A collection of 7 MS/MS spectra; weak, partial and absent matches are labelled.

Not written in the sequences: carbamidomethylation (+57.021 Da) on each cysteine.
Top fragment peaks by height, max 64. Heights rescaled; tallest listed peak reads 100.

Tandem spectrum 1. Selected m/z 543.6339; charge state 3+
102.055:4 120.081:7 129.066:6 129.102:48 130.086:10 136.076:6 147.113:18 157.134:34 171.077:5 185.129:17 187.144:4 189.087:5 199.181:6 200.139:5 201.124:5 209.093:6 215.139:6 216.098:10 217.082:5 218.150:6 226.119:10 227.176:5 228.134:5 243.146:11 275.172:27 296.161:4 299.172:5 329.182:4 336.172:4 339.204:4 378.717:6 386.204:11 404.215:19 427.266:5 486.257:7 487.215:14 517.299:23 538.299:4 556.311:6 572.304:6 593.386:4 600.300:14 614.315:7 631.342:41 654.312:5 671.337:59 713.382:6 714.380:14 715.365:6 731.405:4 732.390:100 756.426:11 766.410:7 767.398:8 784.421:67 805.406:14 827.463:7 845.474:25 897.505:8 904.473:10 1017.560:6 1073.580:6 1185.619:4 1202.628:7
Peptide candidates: unidentified

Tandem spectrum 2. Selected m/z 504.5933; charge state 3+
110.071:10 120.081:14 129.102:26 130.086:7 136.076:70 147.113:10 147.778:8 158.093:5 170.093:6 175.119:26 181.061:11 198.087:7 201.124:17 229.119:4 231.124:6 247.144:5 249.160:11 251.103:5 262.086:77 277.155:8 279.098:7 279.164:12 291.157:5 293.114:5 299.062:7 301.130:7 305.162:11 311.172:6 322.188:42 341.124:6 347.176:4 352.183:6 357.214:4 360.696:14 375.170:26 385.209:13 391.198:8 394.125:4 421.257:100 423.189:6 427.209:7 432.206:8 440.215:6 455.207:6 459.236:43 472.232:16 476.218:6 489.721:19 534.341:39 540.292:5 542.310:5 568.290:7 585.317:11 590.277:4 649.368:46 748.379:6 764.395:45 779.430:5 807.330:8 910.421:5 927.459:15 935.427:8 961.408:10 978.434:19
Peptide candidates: no confident match

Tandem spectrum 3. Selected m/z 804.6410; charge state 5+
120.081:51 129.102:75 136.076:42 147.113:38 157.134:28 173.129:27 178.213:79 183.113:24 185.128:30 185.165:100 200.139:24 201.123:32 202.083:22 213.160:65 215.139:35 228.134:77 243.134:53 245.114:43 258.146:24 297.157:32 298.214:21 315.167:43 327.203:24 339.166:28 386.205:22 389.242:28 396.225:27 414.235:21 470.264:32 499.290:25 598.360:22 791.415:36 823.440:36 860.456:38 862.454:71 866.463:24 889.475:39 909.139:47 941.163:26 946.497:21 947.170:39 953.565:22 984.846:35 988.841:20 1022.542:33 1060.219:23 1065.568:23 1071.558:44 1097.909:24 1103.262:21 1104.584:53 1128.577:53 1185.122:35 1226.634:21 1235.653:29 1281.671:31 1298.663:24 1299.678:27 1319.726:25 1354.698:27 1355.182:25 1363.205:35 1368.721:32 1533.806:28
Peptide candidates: no confident match

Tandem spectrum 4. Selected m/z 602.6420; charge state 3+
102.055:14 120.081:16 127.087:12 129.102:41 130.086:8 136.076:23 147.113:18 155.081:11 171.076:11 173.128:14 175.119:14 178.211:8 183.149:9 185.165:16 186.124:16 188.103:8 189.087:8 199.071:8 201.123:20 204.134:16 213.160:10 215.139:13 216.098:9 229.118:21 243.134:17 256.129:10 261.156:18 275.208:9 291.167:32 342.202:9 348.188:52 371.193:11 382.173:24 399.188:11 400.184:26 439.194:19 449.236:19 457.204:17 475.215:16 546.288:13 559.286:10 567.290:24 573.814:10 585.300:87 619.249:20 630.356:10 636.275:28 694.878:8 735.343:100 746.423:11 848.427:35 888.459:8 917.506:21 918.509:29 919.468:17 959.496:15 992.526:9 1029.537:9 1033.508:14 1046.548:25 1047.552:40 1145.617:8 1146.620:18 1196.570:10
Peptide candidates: none found

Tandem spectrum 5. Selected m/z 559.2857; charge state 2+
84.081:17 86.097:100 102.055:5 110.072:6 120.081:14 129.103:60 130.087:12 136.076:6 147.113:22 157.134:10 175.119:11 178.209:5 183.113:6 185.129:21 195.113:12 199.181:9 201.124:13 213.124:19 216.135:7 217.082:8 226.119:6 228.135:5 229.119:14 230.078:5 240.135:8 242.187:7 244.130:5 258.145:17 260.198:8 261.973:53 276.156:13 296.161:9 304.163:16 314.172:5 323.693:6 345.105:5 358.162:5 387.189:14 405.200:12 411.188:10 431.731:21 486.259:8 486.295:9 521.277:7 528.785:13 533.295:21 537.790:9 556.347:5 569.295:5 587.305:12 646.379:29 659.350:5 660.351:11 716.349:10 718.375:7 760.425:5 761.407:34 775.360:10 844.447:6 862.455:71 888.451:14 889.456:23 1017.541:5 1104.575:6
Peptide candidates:
1) EN(deam)LNLKEEK (0.65)
2) ENLN(deam)LKEEK (0.25)
Same sequence; the site is what is uncertain.
Fragment ions for the leading candidate: {"y1": 147.113, "y2": 276.156, "y3": 405.200, "y4": 533.295, "y5": 646.379, "y5^2": 323.693, "y6": 760.425, "b3": 358.162, "y1-H2O": 129.103, "y1-NH3": 130.087, "y2-H2O": 258.145, "y3-H2O": 387.189, "y8-NH3^2": 486.259, "a1": 102.055, "a2": 217.082, "imm. K-NH3": 84.081, "imm. L/I": 86.097}

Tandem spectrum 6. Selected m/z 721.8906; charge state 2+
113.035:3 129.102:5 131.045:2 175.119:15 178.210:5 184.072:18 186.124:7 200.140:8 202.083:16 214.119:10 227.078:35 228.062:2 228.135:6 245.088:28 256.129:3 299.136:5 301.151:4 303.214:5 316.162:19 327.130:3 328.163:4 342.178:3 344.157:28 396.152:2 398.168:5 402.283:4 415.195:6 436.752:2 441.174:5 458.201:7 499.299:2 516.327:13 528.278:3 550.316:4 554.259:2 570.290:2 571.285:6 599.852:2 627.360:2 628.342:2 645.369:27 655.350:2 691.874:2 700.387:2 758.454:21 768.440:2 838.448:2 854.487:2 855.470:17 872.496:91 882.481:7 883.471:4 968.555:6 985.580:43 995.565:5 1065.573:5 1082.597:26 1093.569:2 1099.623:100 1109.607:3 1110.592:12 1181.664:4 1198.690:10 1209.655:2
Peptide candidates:
1) (ac)-SN(deam)VNINIENVKR (0.90)
PTMs: acetylation on the N-terminus and deamidation on N2
Molecular formula: C60H103N19O22
Calculated monoisotopic mass: 1441.7525 Da
Precursor mass error: +9.8 ppm
Fragment ions: {"y1": 175.119, "y2": 303.214, "y3": 402.283, "y4": 516.327, "y5": 645.369, "y6": 758.454, "y7": 872.496, "y7^2": 436.752, "y8": 985.580, "y9": 1099.623, "y9^2": 550.316, "y10": 1198.690, "y10^2": 599.852, "y4-NH3": 499.299, "y5-H2O": 627.360, "y5-NH3": 628.342, "y7-H2O": 854.487, "y7-NH3": 855.470, "y8-NH3": 968.555, "y9-NH3": 1082.597, "y10-NH3": 1181.664, "int(VN-CO)": 186.124, "int(NI-CO)": 200.140, "int(VN)": 214.119, "int(NI)": 228.135, "int(NIN)": 342.178}

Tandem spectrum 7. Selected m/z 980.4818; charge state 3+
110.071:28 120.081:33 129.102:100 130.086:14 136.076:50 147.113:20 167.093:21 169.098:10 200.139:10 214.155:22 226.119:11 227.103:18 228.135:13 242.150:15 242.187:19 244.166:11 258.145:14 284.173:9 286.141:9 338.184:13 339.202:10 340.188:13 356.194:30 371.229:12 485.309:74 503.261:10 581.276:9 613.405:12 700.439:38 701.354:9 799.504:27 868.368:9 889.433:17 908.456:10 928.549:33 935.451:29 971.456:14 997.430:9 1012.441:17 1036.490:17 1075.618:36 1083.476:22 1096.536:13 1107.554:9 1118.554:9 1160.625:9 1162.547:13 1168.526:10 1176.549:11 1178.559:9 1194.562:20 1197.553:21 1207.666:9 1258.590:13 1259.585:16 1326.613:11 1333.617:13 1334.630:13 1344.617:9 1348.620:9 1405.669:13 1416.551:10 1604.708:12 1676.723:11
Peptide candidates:
1) LKETGSSGEFSAMYDLM(ox)FEVSKPLQK selected as M+1 (0.55)
2) LKETGSSGEFSAM(ox)YDLMFEVSKPLQK selected as M+1 (0.45)
Same sequence; the site is what is uncertain.
Fragment ions for the leading candidate: {"y1": 147.113, "y4": 485.309, "y5": 613.405, "y6": 700.439, "y7": 799.504, "y8": 928.549, "y9": 1075.618, "y15^2": 908.456, "b2": 242.187, "b3": 371.229, "b9": 889.433, "b10": 1036.490, "b12": 1194.562, "y1-H2O": 129.102, "y1-NH3": 130.086, "y2-NH3": 258.145, "b12-H2O": 1176.549, "b18-NH3^2": 997.430, "int(LQ-CO)": 214.155, "int(LQ)": 242.150, "int(PLQ)": 339.202, "imm. F": 120.081, "imm. Y": 136.076}

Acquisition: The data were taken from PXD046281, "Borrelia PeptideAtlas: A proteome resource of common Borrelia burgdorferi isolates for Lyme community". Sample source (organism): Borreliella burgdorferi. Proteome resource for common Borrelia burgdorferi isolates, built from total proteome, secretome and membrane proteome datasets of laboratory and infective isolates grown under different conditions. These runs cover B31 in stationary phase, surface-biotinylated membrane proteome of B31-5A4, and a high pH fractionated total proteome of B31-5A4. Cultured spirochetes; membrane proteins enriched by surface biotinylation, total proteome fractionated by high pH reversed-phase chromatography; tryptic digests analysed by LC-MS/MS (Q Exactive and other instruments).